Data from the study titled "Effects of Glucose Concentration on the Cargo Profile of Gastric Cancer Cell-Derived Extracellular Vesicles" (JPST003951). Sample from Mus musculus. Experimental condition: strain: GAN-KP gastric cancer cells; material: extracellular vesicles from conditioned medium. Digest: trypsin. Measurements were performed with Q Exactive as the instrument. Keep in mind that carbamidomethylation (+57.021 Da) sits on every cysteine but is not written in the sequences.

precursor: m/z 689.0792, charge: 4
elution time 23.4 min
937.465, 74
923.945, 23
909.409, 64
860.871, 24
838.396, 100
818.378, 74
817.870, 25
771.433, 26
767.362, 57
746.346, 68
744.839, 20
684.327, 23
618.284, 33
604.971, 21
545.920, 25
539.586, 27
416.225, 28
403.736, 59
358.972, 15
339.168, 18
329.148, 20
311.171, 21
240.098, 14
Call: (pyro)-QGYRPPTHQFSHSQPLYQSDSGPR
Confidence: 60%
Interpreted peaks: 416.225 (y4); 618.284 (y6); 744.839 (b13-H2O²⁺); 746.346 (y7); 817.870 (b14²⁺); 909.409 (y8)